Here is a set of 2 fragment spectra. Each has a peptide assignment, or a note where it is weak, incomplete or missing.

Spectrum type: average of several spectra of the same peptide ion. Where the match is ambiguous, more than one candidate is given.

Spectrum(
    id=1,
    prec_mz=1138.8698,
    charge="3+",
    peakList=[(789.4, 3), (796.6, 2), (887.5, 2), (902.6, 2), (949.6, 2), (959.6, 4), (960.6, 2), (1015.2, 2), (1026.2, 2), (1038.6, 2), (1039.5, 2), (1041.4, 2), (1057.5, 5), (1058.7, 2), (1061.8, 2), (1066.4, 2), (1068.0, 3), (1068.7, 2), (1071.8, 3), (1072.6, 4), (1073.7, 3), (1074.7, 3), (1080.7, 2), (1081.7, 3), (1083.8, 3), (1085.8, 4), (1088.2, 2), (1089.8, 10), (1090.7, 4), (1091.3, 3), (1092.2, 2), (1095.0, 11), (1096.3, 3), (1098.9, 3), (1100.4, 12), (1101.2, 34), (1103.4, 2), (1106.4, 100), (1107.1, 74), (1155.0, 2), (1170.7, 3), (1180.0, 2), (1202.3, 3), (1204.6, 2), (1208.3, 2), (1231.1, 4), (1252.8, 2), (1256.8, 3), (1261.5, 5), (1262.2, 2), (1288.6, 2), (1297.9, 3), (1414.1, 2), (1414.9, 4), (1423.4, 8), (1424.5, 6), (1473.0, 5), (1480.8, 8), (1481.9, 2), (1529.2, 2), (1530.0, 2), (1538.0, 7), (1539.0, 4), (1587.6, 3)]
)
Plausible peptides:
1. NKDNPNILEITEEQIYNSELGIS[Phospho]DDNKTK, 0.65
2. NKDNPNILEITEEQIYNSELGISDDNKT[Phospho]K, 0.30
Too few site-determining ions to place the modification firmly.
Fragment annotation (top candidate): 1057.5 (y9); 1101.2 (y28+++); 789.4 (y7-H3PO4); 959.6 (y9-H3PO4); 1039.5 (y9-H2O); 1072.6 (y10-H3PO4); 1288.6 (y12-H3PO4); 1204.6 (y21-H3PO4++); 1095.0 (y28-H2O+++); 1414.1 (b25-H3PO4++); 1106.4 (precursor-H3PO4+++); 960.6 (y9-H3PO4 13C); 1058.7 (y9 13C); 1073.7 (y10-H3PO4 13C)

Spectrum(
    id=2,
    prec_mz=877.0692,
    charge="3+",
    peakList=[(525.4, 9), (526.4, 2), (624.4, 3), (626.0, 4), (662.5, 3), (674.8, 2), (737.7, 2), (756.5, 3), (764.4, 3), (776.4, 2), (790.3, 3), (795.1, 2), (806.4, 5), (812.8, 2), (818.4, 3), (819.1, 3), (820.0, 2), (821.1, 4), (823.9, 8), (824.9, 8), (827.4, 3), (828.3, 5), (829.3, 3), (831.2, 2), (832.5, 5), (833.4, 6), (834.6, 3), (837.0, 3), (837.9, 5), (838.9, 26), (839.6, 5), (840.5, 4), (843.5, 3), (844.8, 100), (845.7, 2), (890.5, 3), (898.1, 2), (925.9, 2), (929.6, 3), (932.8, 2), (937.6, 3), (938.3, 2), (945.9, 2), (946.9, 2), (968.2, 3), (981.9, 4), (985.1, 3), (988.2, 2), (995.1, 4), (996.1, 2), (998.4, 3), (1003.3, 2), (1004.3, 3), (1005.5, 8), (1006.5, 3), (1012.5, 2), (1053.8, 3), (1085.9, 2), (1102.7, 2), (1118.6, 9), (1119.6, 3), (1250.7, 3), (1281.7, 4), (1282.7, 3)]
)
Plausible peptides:
1. DRNYINNDLYS[Phospho]NSNELVYSKK, 0.55
2. DRNYINNDLYSNS[Phospho]NELVYSKK, 0.40
Too few site-determining ions to place the modification firmly.
Fragment annotation (top candidate): 525.4 (y4); 624.4 (y5); 838.9 (y20+++); 662.5 (b5); 890.5 (b7); 1005.5 (b8); 1118.6 (b9); 1281.7 (b10); 1250.7 (y11-H3PO4); 898.1 (b15-H3PO4++); 844.8 (precursor-H3PO4+++); 526.4 (y4 13C); 1006.5 (b8 13C); 1119.6 (b9 13C); 1282.7 (b10 13C)

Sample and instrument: Taxonomy: Plasmodium falciparum. Peptide fragmentation: CID. Expect fragment mass errors of up to 0.5 m/z.